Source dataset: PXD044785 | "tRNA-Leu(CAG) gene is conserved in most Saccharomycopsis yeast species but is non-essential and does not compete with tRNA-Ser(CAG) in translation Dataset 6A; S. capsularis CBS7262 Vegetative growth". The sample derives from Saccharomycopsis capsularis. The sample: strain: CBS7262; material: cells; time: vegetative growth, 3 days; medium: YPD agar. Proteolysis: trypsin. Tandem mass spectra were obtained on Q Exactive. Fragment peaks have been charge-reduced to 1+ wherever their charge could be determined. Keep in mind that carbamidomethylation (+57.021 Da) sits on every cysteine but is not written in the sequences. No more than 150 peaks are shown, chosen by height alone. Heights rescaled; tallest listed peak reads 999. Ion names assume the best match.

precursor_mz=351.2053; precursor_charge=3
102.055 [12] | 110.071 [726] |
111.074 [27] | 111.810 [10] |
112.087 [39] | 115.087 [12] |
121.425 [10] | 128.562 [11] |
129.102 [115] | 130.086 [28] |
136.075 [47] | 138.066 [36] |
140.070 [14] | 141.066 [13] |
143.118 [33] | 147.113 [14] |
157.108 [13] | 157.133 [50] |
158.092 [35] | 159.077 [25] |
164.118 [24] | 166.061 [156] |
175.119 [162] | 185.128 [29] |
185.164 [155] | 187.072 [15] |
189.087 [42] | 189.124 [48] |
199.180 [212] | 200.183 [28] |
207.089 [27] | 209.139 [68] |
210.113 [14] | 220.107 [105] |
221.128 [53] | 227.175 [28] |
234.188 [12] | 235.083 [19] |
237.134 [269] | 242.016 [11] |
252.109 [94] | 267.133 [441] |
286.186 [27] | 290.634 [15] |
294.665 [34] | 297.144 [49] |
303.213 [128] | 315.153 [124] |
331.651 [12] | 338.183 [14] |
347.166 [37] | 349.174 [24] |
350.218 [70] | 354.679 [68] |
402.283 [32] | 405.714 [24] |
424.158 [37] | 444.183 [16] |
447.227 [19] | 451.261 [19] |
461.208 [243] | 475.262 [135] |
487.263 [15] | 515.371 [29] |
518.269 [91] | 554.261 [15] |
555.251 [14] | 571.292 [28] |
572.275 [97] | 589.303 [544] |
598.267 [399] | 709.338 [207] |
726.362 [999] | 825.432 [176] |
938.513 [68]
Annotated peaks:
* 147.113 = y1
* 303.213 = y2
* 475.262 = y4
* 589.303 = y5
* 726.362 = y6
* 825.432 = y7
* 938.513 = y8
* 227.175 = b2
* 129.102 = y1-H2O
* 130.086 = y1-NH3
* 286.186 = y2-NH3
* 571.292 = y5-H2O
* 572.275 = y5-NH3
* 709.338 = y6-NH3
* 354.679 = y6-H2O++
* 199.180 = a2
* 209.139 = int(VH-CO)
* 237.134 = int(VH)
* 252.109 = int(HN)
* 350.218 = int(IVH)
* 424.158 = int(HNGD)
* 110.071 = imm(H)
* 112.087 = imm(R-NH3)
* 111.074 = imm(H) iso1
* 200.183 = a2 iso1
Interpretation: IIVHNGDRK
Probability: 0.99
Chemical formula: C45H78N16O13 | Matched intensity: 60% | Protein: L8 (DASC09_048840, A0AAV5QSU0) | Neutral mass: 1050.594 Da | Order not fixed by the main ion series: G6-D7